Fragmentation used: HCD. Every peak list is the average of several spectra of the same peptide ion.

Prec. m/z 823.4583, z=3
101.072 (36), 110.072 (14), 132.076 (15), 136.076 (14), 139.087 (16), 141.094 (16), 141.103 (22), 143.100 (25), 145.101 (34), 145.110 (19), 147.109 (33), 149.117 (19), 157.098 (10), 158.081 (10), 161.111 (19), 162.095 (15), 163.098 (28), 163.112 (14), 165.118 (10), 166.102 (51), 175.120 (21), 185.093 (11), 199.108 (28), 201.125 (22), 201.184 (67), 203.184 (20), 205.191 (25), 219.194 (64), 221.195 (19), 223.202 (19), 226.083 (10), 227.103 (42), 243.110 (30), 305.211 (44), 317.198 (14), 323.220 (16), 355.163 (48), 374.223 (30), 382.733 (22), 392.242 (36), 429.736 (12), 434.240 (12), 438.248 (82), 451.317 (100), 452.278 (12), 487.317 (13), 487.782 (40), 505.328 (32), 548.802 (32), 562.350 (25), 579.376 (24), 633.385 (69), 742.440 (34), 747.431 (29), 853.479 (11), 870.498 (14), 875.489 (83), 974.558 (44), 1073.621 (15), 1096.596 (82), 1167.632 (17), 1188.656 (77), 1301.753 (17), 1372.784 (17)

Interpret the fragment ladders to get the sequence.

Neutral precursor mass: 2467.353 Da, from m/z 823.4583 at charge 3+.

y series (read from the C-terminus; start 19.018, water plus a proton):
y1 451.317: +432.299 = K(+304.21)
y2 579.376: +128.059 = Q
y3 742.440: +163.064 = Y
y4 870.498: +128.058 = Q
y6 1096.596: +226.098 = a gap consistent with E + P
y7 1167.632: +71.036 = A
From the last y ion to the whole peptide (MH+): 1300.73 = a gap, not read here

For the b series, read from the N-terminus and start from a proton (1.007):
b1 392.242: +391.235 = S with the terminal +304.21
b2 505.328: +113.086 = L/I
b3 633.385: +128.057 = Q
b4 747.431: +114.046 = N
b5 875.489: +128.058 = Q
b6 974.558: +99.069 = V
b7 1073.621: +99.063 = V
b8 1188.656: +115.035 = D
b9 1301.753: +113.097 = L/I
b10 1372.784: +71.031 = A

What the steps support is [iTRAQ8plex]-SLQNQVVDLA[gap 226.098]QYQK[iTRAQ8plex]; they leave the rest open. L stands for leucine or isoleucine, which have the same mass.

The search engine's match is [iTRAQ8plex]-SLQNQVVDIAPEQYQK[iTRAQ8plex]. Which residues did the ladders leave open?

PE weighs 226.095, for the gap of 226.098.
Calculated mass 2467.353 Da; observed 2467.353 Da.

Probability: 99%
Peak labels:
* 101.072 = Imm-Q
* 136.076 = Imm-Y
* 199.108 = internal-PE-CO
* 227.103 = internal-PE
* 243.110 = internal-QN
* 305.211 = intact tag
* 355.163 = internal-PEQ
* 392.242 = b1
* 451.317 = y1
* 487.317 = b2-H2O
* 505.328 = b2
* 548.802 = y6++
* 562.350 = y2-NH3
* 579.376 = y2
* 633.385 = b3
* 742.440 = y3
* 747.431 = b4
* 853.479 = y4-NH3
* 870.498 = y4
* 875.489 = b5
* 974.558 = b6
* 1073.621 = b7
* 1096.596 = y6
* 1167.632 = y7
* 1188.656 = b8
* 1301.753 = b9
* 1372.784 = b10